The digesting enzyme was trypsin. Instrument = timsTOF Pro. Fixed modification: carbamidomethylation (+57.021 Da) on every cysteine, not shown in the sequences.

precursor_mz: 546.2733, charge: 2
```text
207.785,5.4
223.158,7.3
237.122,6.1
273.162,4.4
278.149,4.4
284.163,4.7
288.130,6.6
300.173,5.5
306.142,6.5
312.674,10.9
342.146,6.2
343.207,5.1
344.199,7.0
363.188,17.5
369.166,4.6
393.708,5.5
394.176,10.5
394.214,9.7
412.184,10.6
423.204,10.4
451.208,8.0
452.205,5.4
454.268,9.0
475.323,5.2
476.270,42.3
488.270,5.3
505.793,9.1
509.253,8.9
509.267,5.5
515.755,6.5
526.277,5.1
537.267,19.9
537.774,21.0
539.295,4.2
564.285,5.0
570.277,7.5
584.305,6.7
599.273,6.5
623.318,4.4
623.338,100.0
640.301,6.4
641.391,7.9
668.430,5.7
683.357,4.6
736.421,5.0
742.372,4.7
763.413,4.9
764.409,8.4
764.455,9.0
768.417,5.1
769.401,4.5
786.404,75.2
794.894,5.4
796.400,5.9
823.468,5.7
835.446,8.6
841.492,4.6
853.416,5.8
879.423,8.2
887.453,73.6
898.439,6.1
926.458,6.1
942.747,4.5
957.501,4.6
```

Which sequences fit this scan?
- GFTYFLTDK (prob. 99%)

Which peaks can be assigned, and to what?
278.149 (a3) | 288.130 (b3-H2O) | 306.142 (b3) | 363.188 (y3) | 393.708 (y6 2+) | 394.176 (int FTY-H2O) | 412.184 (int FTY) | 476.270 (y4) | 509.253 (y8-NH3 2+) | 537.267 (precursor-H2O 2+) | 623.338 (y5) | 786.404 (y6) | 887.453 (y7)

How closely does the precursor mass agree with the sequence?
Calculated m/z: 546.2740; error: -1.3 ppm.

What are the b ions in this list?
b3.

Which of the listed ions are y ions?
y3, y4, y5, y6 and y7.